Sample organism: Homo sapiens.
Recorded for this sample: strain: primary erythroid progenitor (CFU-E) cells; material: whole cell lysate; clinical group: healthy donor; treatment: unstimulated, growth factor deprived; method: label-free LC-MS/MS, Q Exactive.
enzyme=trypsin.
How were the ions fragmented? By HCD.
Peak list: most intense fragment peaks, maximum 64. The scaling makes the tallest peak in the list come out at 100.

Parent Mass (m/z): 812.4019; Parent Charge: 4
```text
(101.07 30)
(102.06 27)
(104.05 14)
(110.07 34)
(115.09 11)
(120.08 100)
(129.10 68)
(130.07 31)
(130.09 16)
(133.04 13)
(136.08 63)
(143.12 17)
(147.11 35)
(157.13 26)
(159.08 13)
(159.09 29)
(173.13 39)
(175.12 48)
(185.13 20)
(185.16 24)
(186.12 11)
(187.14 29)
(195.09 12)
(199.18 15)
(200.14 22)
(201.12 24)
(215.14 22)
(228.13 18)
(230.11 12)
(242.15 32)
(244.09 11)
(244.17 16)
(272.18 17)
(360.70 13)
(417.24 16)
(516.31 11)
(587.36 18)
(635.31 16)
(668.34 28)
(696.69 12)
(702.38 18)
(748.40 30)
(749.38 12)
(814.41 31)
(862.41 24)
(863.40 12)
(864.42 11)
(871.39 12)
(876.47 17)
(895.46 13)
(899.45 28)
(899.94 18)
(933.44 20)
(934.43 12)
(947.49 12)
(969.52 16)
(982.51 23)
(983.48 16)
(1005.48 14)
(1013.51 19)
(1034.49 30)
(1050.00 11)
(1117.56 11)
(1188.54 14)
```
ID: SIRDYIQESENIASLHNQITAC(+57.02)DAVLER picked at isotope +1 [tentative]; else SIRDYIQESENIASLHN(+0.98)QITAC(+57.02)DAVLER [doubtful]; else SIRDYIQESENIASLHNQ(+0.98)ITAC(+57.02)DAVLER [doubtful]
Protein: Vacuolar protein sorting-associated protein 52 homolog (VPS52, Q8N1B4)
Location: 98-125
Taxon: Homo sapiens
Ion assignments (first sequence): 175.12 = y1+ +R, 417.24 = y3+ +LE, 516.31 = y4+ +V, 587.36 = y5+ +A, 702.38 = y6+ +D, 862.41 = y7+ +C(+57.02), 933.44 = y8+ +A, 1034.49 = y9+ +T, 899.45 = y16++, 201.12 = b2+ +SI, 635.31 = b5+ +RDY, 748.40 = b6+ +I, 876.47 = b7+ +Q, 1050.00 = b18++, 947.49 = y17-NH3++, 173.13 = a2+, 101.07 = imm Q, 102.06 = imm E, 110.07 = imm H, 133.04 = imm C(cam), 136.08 = imm Y